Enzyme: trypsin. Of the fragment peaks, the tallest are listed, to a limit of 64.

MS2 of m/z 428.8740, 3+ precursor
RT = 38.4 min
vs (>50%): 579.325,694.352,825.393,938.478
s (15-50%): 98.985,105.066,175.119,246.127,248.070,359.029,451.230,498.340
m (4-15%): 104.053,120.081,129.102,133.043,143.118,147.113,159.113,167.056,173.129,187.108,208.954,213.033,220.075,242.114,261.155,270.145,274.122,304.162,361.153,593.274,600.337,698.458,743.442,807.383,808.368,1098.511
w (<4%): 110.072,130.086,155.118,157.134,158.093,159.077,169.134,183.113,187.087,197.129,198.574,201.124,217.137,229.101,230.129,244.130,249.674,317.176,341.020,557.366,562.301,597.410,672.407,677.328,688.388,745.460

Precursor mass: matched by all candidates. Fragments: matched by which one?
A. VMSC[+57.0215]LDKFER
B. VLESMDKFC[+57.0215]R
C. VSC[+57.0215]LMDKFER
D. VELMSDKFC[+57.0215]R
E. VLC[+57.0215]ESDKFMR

C; VSC[+57.0215]LMDKFER.

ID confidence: 0.99
Peak identities: 825.393 = y_6; 938.478 = y_7; 579.325 = y_4; 694.352 = y_5; 248.070 = int(SC[+57.0215]); 246.127 = int(C[+57.0215]L-CO); 451.230 = y_3; 175.119 = y_1; 361.153 = int(SC[+57.0215]L); 159.113 = a_2; 220.075 = int(SC[+57.0215]-CO); 133.043 = imm C(cam); 274.122 = int(C[+57.0215]L); 1098.511 = y_8; 593.274 = y_9 2+; 120.081 = imm F; 187.108 = b_2; 104.053 = imm M; 304.162 = y_2; 808.368 = y_6-NH3; 807.383 = y_6-H2O; 677.328 = y_5-NH3; 158.093 = y_1-NH3; 562.301 = y_4-NH3; 244.130 = int(DK)